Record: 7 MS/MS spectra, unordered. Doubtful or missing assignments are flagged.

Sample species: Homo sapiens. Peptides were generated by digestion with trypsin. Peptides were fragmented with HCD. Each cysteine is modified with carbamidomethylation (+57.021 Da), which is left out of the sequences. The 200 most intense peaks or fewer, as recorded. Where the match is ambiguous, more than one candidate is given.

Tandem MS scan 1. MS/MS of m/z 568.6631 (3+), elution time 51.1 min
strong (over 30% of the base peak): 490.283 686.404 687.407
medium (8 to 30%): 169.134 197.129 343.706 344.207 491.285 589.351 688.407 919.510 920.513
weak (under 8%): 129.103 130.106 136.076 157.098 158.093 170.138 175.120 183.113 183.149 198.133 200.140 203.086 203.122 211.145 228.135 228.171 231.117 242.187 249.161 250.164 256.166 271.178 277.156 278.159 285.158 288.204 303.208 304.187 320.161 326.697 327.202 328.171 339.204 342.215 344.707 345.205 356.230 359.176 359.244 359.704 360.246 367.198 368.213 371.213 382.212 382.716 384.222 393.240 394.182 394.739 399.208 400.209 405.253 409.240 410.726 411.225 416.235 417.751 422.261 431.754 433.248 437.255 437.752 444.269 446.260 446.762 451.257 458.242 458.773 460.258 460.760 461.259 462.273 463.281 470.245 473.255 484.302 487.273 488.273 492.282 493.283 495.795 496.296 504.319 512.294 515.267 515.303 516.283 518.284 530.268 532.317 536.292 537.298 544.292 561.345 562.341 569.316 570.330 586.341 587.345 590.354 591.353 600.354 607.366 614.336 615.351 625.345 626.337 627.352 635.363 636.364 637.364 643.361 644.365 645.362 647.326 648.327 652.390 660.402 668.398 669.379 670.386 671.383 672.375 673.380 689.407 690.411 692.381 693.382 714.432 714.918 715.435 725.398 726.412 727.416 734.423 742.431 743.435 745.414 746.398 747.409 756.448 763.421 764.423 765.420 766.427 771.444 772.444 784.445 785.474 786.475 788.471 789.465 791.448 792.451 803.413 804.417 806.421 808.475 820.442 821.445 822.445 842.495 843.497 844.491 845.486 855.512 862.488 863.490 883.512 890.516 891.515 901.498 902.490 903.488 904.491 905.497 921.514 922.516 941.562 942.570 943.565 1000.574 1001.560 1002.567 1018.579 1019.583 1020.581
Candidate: YLKMVQVGVPVMAIR
Estimated probability: 0.99
Formula: C78H134N20O18S2
Calculated mass: 1702.9626 Da
Bonds covered: 13 of 14
Measured neutral mass: 1702.967 Da
Fragment matches: 686.404 = y6, 687.407 = y6 M+1, 490.283 = y4, 343.706 = y6++, 169.134 = int(VP-CO), 919.510 = b8, 688.407 = y6 M+2, 589.351 = y5, 197.129 = int(VP), 344.207 = y6++ M+1, 920.513 = b8 M+1, 491.285 = y4 M+1, 249.161 = a2, 842.495 = y8, 129.103 = int(VG-CO), 136.076 = Y immonium, 763.421 = b6, 1018.579 = b9, 175.120 = y1, 359.244 = y3, 590.354 = y5 M+1, 921.514 = b8 M+2, 1019.583 = b9 M+1, 843.497 = y8 M+1, 277.156 = b2, 399.208 = int(PVMA), 764.423 = b6 M+1, 689.407 = y6 M+3, 785.474 = y7, 902.490 = b8-NH3, 344.707 = y6++ M+2, 635.363 = b5, 487.273 = int(KMVQ), 460.258 = b8++, 862.488 = b7, 328.171 = int(PVM), 228.135 = int(VQ), 669.379 = y6-NH3, 170.138 = int(VP-CO) M+1, 203.122 = int(MV-CO), 288.204 = y2, 1020.581 = b9 M+2, 382.212 = b6++, 903.488 = b8-NH3 M+1, 941.562 = y9, 359.176 = int(MVQ), 405.253 = b3, 250.164 = a2 M+1, 901.498 = b8-H2O, 786.475 = y7 M+1, 746.398 = b6-NH3, 591.353 = y5 M+2, 473.255 = y4-NH3, 231.117 = int(MV), 536.292 = b4, 636.364 = b5 M+1, 512.294 = int(PVMAI), 942.570 = y9 M+1, 198.133 = int(VP) M+1, 460.760 = b8++ M+1, 863.490 = b7 M+1, 271.178 = y2-NH3, 922.516 = b8 M+3, 345.205 = y6++ M+3, 382.716 = b6++ M+1, 891.515 = a8, 1001.560 = b9-NH3, 384.222 = int(VQVG), 360.246 = y3 M+1, 458.242 = int(MVQV), 1000.574 = b9-H2O, 400.209 = int(PVMA) M+1, 157.098 = int(VG), 461.259 = b8++ M+2, 765.420 = b6 M+2, 342.215 = y3-NH3, 200.140 = int(VQ-CO), 451.257 = b8-H2O++, 242.187 = int(LK), 278.159 = b2 M+1, 670.386 = y6-NH3 M+1, 203.086 = int(MA), 607.366 = a5, 256.166 = int(VGV), 158.093 = y1-NH3, 537.298 = b4 M+1, 904.491 = b8-NH3 M+2, 943.565 = y9 M+2, 488.273 = int(KMVQ) M+1, 637.364 = b5 M+2, 766.427 = b6 M+3, 327.202 = int(VQV), 518.284 = b4-H2O, 745.414 = b6-H2O, 285.158 = int(QVG), 1002.567 = b9-NH3 M+1, 393.240 = y7++, 130.106 = int(VG-CO) M+1

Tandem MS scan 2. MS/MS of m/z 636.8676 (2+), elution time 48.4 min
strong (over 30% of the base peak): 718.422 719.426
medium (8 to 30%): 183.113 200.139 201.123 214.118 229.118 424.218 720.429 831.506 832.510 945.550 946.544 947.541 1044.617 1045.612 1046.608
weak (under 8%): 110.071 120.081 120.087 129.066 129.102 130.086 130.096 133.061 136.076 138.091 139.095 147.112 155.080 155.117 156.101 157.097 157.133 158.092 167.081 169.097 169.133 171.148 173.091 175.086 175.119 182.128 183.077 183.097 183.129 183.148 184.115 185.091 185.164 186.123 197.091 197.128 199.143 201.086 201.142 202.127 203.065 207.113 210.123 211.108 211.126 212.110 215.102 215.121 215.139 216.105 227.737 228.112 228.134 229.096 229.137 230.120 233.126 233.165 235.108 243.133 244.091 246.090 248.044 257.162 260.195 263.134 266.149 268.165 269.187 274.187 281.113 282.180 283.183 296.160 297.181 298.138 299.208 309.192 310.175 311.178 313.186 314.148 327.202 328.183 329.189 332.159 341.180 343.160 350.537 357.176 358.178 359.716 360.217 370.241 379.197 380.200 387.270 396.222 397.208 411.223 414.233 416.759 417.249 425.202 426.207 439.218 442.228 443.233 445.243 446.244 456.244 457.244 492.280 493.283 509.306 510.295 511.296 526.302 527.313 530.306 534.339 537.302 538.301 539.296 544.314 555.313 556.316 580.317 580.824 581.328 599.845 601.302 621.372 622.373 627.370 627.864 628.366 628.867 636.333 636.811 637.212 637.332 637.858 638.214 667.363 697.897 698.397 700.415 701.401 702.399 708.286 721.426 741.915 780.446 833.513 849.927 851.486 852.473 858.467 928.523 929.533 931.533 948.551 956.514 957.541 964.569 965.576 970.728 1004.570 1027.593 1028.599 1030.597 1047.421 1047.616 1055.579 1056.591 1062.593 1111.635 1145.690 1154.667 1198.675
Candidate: QVVN(+0.98)IPSFIVR
Estimated probability: 0.85
Alternative assignments: Q(+0.98)VVNIPSFIVR 0.15
Positional isomers that this scan does not fully resolve.
Formula: C59H97N15O16
Calculated mass: 1271.7238 Da
Bonds covered: 9 of 10
Measured neutral mass: 1271.721 Da
Fragment matches, taking the likeliest candidate: 718.422 = y6, 719.426 = y6 M+1, 1045.612 = y9, 831.506 = y7, 201.123 = int(N(+0.98)I-CO), 200.139 = a2, 229.118 = int(N(+0.98)I), 1046.608 = y9 M+1, 720.429 = y6 M+2, 832.510 = y7 M+1, 424.218 = b4-H2O, 442.228 = b4, 310.175 = b3-NH3, 228.134 = b2, 425.202 = b4-NH3, 628.366 = precursor-H2O++ M+1, 175.119 = y1, 627.864 = precursor-H2O++, 537.302 = b5-H2O, 210.123 = b2-H2O, 621.372 = y5, 211.108 = b2-NH3, 359.716 = y6++, 215.102 = int(VN(+0.98)), 701.401 = y6-NH3, 1047.616 = y9 M+2, 327.202 = b3, 622.373 = y5 M+1, 555.313 = b5, 833.513 = y7 M+2, 628.867 = precursor-H2O++ M+2, 445.243 = int(IPSF), 538.301 = b5-H2O M+1, 332.159 = int(PSF), 274.187 = y2, 120.081 = F immonium, 309.192 = b3-H2O, 360.217 = y6++ M+1, 443.233 = b4 M+1, 311.178 = b3-NH3 M+1, 202.127 = int(N(+0.98)I-CO) M+1, 230.120 = int(N(+0.98)I) M+1, 700.415 = y6-H2O, 534.339 = y4, 426.207 = b4-NH3 M+1, 201.142 = a2 M+1, 556.316 = b5 M+1, 928.523 = y8-H2O, 1027.593 = y9-H2O, 387.270 = y3, 702.399 = y6-NH3 M+1, 544.314 = int(PSFIV), 314.148 = int(PSF-H2O), 229.137 = b2 M+1, 1028.599 = y9-H2O M+1, 414.233 = a4, 929.533 = y8-H2O M+1, 171.148 = int(VV-CO), 211.126 = b2-H2O M+1, 446.244 = int(IPSF) M+1, 185.091 = int(PS), 157.097 = int(PS-CO), 257.162 = y2-NH3, 167.081 = int(PS-H2O), 370.241 = y3-NH3, 158.092 = y1-NH3, 235.108 = int(SF), 216.105 = int(VN(+0.98)) M+1, 199.143 = int(VV), 212.110 = b2-NH3 M+1, 207.113 = int(SF-CO), 299.208 = a3

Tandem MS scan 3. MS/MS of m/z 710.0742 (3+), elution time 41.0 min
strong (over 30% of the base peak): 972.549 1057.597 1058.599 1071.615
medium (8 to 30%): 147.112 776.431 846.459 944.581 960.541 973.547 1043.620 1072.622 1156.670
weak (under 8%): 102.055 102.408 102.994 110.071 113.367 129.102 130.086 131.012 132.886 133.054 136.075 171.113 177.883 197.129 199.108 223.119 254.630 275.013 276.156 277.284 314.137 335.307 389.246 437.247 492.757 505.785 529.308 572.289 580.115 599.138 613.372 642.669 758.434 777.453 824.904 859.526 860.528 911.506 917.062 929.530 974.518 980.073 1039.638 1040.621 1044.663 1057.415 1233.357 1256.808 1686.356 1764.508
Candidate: ETLRLYPVVPTNSRIIEK
Estimated probability: 0.99
Formula: C96H162N26O28
Calculated mass: 2127.2052 Da
Bonds covered: 9 of 17
Measured neutral mass: 2127.201 Da
Fragment matches: 1057.597 = y9, 972.549 = b8, 1071.615 = b9, 1058.599 = y9 M+1, 776.431 = b6, 973.547 = b8 M+1, 1043.620 = a9, 960.541 = y8, 147.112 = y1, 1072.622 = b9 M+1, 1156.670 = y10, 136.075 = Y immonium, 129.102 = y1-H2O, 197.129 = int(PV), 130.086 = y1-NH3, 171.113 = int(PT-CO), 758.434 = y13++, 276.156 = y2, 613.372 = b5, 437.247 = b7++, 529.308 = y9++, 389.246 = y3, 199.108 = int(PT), 102.055 = a1

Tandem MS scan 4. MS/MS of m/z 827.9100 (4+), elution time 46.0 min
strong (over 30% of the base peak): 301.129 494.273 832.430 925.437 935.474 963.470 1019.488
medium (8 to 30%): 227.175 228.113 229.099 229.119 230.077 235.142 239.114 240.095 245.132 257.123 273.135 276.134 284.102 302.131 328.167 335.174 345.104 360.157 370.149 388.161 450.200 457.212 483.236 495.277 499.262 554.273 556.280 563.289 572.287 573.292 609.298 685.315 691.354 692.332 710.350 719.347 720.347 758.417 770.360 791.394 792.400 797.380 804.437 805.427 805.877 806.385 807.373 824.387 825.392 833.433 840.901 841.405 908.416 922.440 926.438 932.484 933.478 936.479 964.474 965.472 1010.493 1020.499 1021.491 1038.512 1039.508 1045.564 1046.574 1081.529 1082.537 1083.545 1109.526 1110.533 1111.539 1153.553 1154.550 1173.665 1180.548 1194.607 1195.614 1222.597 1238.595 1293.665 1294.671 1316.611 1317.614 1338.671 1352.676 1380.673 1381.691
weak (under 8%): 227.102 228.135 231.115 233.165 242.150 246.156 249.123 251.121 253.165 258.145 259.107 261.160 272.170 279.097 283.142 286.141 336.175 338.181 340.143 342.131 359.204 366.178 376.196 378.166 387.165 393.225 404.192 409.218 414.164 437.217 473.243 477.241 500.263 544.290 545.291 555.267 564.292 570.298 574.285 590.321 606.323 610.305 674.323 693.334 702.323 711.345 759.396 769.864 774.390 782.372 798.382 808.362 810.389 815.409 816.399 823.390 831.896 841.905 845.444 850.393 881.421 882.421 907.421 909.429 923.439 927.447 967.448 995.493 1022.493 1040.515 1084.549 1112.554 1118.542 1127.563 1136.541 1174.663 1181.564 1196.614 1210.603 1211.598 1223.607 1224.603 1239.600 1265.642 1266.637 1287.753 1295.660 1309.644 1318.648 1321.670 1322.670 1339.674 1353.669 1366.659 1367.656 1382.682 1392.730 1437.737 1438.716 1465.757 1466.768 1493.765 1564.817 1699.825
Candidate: YHSLAPMYYRGAQAAIVVYDITNTDTFAR selected as M+1
Estimated probability: 0.75
Alternative assignments: YHSLAPMYYRGAQ(+0.98)AAIVVYDITNTDTFAR 0.15
The extra dalton could be deamidation or an isotope peak.
Measured neutral mass: 3307.611 Da (M+1 peak)
Fragment matches, taking the likeliest candidate: 301.129 = b2, 494.273 = y4, 925.437 = y8, 388.161 = b3, 572.287 = b5, 335.174 = b6++, 824.387 = y7, 370.149 = b3-H2O, 1038.512 = y9, 692.332 = y6-H2O, 926.438 = y8 M+1, 302.131 = b2 M+1, 273.135 = a2, 841.405 = b15++ M+1, 1153.553 = y10, 1039.508 = y9 M+1, 840.901 = b15++, 483.236 = b4-H2O, 609.298 = y5, 710.350 = y6, 495.277 = y4 M+1, 825.392 = y7 M+1, 806.385 = y7-H2O, 807.373 = y7-NH3, 805.427 = y14-H2O++, 573.292 = b5 M+1, 1154.550 = y10 M+1, 908.416 = y8-NH3, 1317.614 = y11 M+1, 554.273 = b5-H2O, 770.360 = b13++ M+1, 1316.611 = y11, 257.123 = int(GAQ), 246.156 = y2, 544.290 = a5, 393.225 = y3, 409.218 = int(HSLA), 841.905 = b15++ M+2, 693.334 = y6-H2O M+1, 545.291 = a5 M+1, 927.447 = y8 M+2, 1040.515 = y9 M+2, 404.192 = y7-NH3++, 378.166 = int(VYD), 376.196 = y3-NH3, 1136.541 = y10-NH3, 338.181 = int(HSL), 610.305 = y5 M+1, 782.372 = b7-H2O, 477.241 = y4-NH3, 769.864 = b13++, 907.421 = y8-H2O, 831.896 = b15-H2O++

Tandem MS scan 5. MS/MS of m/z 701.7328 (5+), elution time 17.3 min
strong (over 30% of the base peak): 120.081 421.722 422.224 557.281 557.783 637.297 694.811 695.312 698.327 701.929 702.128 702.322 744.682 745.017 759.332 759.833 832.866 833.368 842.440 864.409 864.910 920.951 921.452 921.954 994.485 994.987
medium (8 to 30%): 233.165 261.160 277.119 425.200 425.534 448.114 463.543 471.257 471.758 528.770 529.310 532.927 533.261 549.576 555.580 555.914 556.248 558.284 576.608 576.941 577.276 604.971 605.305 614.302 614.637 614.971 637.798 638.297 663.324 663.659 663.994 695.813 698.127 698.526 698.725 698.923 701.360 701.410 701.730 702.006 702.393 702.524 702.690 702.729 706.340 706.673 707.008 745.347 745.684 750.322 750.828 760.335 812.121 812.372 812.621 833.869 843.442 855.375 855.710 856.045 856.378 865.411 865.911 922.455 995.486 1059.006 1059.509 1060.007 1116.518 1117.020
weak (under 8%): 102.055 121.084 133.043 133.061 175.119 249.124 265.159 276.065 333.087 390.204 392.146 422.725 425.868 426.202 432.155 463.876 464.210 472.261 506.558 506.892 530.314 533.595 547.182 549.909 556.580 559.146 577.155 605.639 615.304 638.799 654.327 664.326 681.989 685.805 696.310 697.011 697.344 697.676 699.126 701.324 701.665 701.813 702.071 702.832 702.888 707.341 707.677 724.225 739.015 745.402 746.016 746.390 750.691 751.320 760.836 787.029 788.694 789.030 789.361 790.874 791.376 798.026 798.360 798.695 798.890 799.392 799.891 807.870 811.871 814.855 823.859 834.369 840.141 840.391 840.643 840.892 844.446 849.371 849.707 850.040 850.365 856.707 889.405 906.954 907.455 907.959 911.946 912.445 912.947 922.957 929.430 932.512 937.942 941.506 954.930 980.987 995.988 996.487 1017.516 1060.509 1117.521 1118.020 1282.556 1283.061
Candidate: FLEKYKDSAQRDDMIFEDCGDVPSEPKER
Estimated probability: 0.99
Formula: C150H230N40O53S2
Calculated mass: 3503.5973 Da
Bonds covered: 14 of 28
Measured neutral mass: 3503.628 Da
Fragment matches: 920.951 = b15++, 921.452 = b15++ M+1, 694.811 = y12++, 421.722 = y7++, 842.440 = y7, 701.929 = precursor^5 M+1, 864.409 = b14++, 702.128 = precursor^5 M+2, 557.281 = y10++, 864.910 = b14++ M+1, 921.954 = b15++ M+2, 120.081 = F immonium, 702.322 = precursor^5 M+3, 759.332 = y13++, 695.312 = y12++ M+1, 637.297 = y11++, 745.017 = b18+++ M+1, 994.485 = b16++, 994.987 = b16++ M+1, 832.866 = y14++, 759.833 = y13++ M+1, 557.783 = y10++ M+1, 698.327 = precursor-NH3^5, 833.368 = y14++ M+1, 744.682 = b18+++, 422.224 = y7++ M+1, 855.710 = b21+++ M+1, 843.442 = y7 M+1, 706.673 = b17+++ M+1, 701.730 = precursor^5, 865.411 = b14++ M+2, 698.526 = precursor-NH3^5 M+1, 637.798 = y11++ M+1, 555.580 = y14+++, 995.486 = b16++ M+2, 471.257 = y8++, 614.637 = b15+++ M+1, 856.045 = b21+++ M+2, 695.813 = y12++ M+2, 555.914 = y14+++ M+1, 698.725 = precursor-NH3^5 M+2, 760.335 = y13++ M+2, 745.347 = b18+++ M+2, 922.455 = b15++ M+3, 1059.509 = b17++ M+1, 614.302 = b15+++, 706.340 = b17+++, 855.375 = b21+++, 707.008 = b17+++ M+2, 233.165 = a2, 833.869 = y14++ M+2, 1059.006 = b17++, 529.310 = y4, 698.127 = precursor-H2O^5, 663.324 = b16+++, 463.543 = y12+++, 576.941 = b14+++ M+1, 576.608 = b14+++, 1117.020 = b18++ M+1, 663.659 = b16+++ M+1, 1116.518 = b18++, 556.248 = y14+++ M+2, 425.200 = y11+++, 614.971 = b15+++ M+2, 865.911 = b14++ M+3, 663.994 = b16+++ M+2, 1060.007 = b17++ M+2, 750.322 = y13-H2O++, 471.758 = y8++ M+1, 638.297 = y11++ M+2, 856.378 = b21+++ M+3, 750.828 = y13-H2O++ M+1, 558.284 = y10++ M+2, 533.261 = b13+++ M+1, 261.160 = b2, 528.770 = y9++, 532.927 = b13+++, 745.684 = b18+++ M+3, 448.114 = int(DCGD), 425.534 = y11+++ M+1, 698.923 = precursor-NH3^5 M+3, 577.276 = b14+++ M+2, 277.119 = int(FE), 1117.521 = b18++ M+2, 333.087 = int(DCG), 995.988 = b16++ M+3, 133.043 = C(cam) immonium, 463.876 = y12+++ M+1, 392.146 = int(FED), 798.360 = b19+++ M+1, 707.341 = b17+++ M+3, 102.055 = E immonium, 696.310 = y12++ M+3, 533.595 = b13+++ M+2, 844.446 = y7 M+2, 422.725 = y7++ M+2, 834.369 = y14++ M+3, 265.159 = y4++, 798.026 = b19+++, 799.392 = b13++ M+1, 506.558 = y13+++, 889.405 = y15++, 615.304 = b15+++ M+3, 798.890 = b13++, 506.892 = y13+++ M+1, 276.065 = int(DC), 1060.509 = b17++ M+3, 249.124 = int(FE-CO), 760.836 = y13++ M+3, 1118.020 = b18++ M+3, 941.506 = y8, 912.445 = b15-H2O++ M+1, 1283.061 = b21++ M+1, 664.326 = b16+++ M+3, 425.868 = y11+++ M+2, 685.805 = y12-H2O++, 823.859 = y14-H2O++, 121.084 = F immonium M+1, 638.799 = y11++ M+3, 530.314 = y4 M+1, 911.946 = b15-H2O++, 175.119 = y1, 798.695 = b19+++ M+2, 912.947 = b15-H2O++ M+2, 556.580 = y14+++ M+3, 1282.556 = b21++, 432.155 = int(CGDV), 464.210 = y12+++ M+2, 426.202 = y11+++ M+3, 472.261 = y8++ M+2, 390.204 = b3, 954.930 = y16++, 799.891 = b13++ M+2

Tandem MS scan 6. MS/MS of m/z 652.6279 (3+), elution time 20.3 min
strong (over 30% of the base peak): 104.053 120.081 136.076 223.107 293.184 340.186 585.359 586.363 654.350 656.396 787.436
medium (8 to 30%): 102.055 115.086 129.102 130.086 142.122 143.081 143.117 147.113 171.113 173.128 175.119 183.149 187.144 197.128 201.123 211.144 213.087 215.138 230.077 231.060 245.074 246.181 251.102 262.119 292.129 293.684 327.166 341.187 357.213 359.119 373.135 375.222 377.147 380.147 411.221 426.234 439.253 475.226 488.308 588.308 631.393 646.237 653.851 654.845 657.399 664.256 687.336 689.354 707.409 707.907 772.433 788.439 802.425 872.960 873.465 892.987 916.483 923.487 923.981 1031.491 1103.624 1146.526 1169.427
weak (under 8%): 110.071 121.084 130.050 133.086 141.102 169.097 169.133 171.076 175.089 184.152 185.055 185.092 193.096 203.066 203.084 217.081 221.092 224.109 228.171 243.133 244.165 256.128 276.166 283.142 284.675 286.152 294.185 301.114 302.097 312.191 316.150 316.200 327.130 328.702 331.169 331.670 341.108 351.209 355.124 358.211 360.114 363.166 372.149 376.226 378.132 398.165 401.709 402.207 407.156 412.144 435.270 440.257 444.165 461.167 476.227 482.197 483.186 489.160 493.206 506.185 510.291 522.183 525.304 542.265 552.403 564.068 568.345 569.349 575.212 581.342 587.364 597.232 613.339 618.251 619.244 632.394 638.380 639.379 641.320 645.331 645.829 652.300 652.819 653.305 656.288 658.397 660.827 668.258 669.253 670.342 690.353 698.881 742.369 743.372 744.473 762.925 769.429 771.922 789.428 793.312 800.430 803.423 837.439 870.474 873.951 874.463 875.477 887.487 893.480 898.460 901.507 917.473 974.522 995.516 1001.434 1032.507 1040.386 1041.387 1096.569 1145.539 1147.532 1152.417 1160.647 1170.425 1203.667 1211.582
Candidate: AAN(+0.98)DAGYFNDEMAPIEVK
Estimated probability: 0.99
Formula: C85H126N20O31S
Calculated mass: 1954.8619 Da
Bonds covered: 12 of 17
Measured neutral mass: 1954.862 Da
Fragment matches: 585.359 = y5, 120.081 = F immonium, 656.396 = y6, 104.053 = M immonium, 787.436 = y7, 340.186 = int(PIE), 293.184 = y5++, 586.363 = y5 M+1, 136.076 = Y immonium, 102.055 = E immonium, 246.181 = y2, 183.149 = int(PI-CO), 147.113 = y1, 115.086 = a2, 657.399 = y6 M+1, 211.144 = int(PI), 143.081 = b2, 129.102 = y1-H2O, 357.213 = y3-H2O, 375.222 = y3, 215.138 = int(IE-CO), 788.439 = y7 M+1, 439.253 = int(PIEV), 664.256 = b7, 293.684 = y5++ M+1, 916.483 = y8, 245.074 = int(DE), 411.221 = int(APIE), 231.060 = int(N(+0.98)D), 262.119 = int(FN), 373.135 = b4, 130.086 = y1-NH3, 1169.427 = b11, 230.077 = int(ND), 488.308 = y4, 359.119 = int(NDE), 292.129 = int(AGY), 377.147 = int(FND), 341.187 = int(PIE) M+1, 203.066 = int(N(+0.98)D-CO), 587.364 = y5 M+2, 302.097 = int(AN(+0.98)D), 1040.386 = b10, 355.124 = b4-H2O, 328.702 = y6++, 1170.425 = b11 M+1, 1145.539 = y10, 294.185 = y5++ M+2, 121.084 = F immonium M+1, 483.186 = b6-H2O, 341.108 = int(NDE-H2O), 1041.387 = b10 M+1, 243.133 = int(IE), 898.460 = y8-H2O, 175.089 = int(MA-CO), 203.084 = int(MA), 228.171 = y2-H2O, 217.081 = int(DE-CO), 1152.417 = b11-NH3, 193.096 = int(GY-CO), 376.226 = y3 M+1, 141.102 = int(AP-CO), 169.097 = int(AP), 440.257 = int(PIEV) M+1, 506.185 = int(FNDE), 658.397 = y6 M+2, 221.092 = int(GY), 638.380 = y6-H2O, 769.429 = y7-H2O, 184.152 = int(PI-CO) M+1, 793.312 = b8-H2O, 407.156 = int(DAGY)

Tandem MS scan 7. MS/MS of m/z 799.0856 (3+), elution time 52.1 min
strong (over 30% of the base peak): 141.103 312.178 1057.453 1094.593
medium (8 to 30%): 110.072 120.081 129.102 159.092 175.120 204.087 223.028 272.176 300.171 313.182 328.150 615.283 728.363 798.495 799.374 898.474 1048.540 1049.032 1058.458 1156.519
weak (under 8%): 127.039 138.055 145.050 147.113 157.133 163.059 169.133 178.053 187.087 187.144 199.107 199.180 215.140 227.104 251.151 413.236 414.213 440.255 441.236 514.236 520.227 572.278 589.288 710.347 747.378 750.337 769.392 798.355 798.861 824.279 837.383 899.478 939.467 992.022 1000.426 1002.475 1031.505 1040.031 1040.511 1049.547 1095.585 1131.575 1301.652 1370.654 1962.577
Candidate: IWNSSLQTNKEPVGILTSN(+0.98)HR
Estimated probability: 0.90
Formula: C104H167N31O34
Calculated mass: 2394.2292 Da
Bonds covered: 9 of 20
Measured neutral mass: 2394.235 Da
Fragment matches: 312.178 = y2, 1094.593 = y10, 175.120 = y1, 300.171 = b2, 159.092 = W immonium, 728.363 = y6, 898.474 = y8, 272.176 = a2, 110.072 = H immonium, 1048.540 = y19++, 313.182 = y2 M+1, 615.283 = y5, 899.478 = y8 M+1, 199.107 = int(EP-CO), 227.104 = int(EP), 1301.652 = b11, 1040.031 = y19-NH3++, 414.213 = b3, 769.392 = b14-NH3++, 187.144 = int(LT-CO), 514.236 = y4, 215.140 = int(LT)